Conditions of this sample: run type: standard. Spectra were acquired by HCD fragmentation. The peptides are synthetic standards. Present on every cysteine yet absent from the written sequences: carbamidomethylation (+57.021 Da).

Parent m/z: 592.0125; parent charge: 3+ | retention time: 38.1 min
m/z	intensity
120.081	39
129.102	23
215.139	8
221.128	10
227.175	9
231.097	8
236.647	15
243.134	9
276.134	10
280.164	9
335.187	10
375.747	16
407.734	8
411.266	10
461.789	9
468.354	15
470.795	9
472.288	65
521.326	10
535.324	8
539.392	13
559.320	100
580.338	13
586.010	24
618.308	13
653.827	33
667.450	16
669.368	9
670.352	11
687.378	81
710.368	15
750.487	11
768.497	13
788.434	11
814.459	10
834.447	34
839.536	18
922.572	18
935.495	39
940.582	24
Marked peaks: 120.08 (imm. F); 227.18 (internal IL); 236.65 (y4^2+); 276.13 (internal FQ); 280.16 (y5^2+); 335.19 (y6-H2O^2+); 375.75 (b7-H2O^2+); 411.27 (b8-H2O^2+); 461.79 (b9-H2O^2+); 468.35 (b4); 470.80 (b9^2+); 472.29 (y4); 535.32 (b10-H2O^2+); 539.39 (b5); 559.32 (y5); 586.01 (parent-H2O^3+); 667.45 (b6); 669.37 (y6-H2O); 670.35 (y6-NH3); 687.38 (y6); 750.49 (b7-H2O); 768.50 (b7); 814.46 (y15-H2O^2+); 834.45 (y7); 839.54 (b8); 922.57 (b9-H2O); 935.50 (y8); 940.58 (b9)
Candidate sequences:
#1 KILLAQTATFQSPSLR (prob. 0.99)
Modified residues: none; Chemical formula: C80H136N22O23; Calculated mass: 1773.0149 Da; Precursor error: +0.5 ppm; Explained intensity: 80%; Bond coverage: 9 of 15; Neutral mass: 1773.016 Da; Stretches of unproven order: K1-L4, P13-R16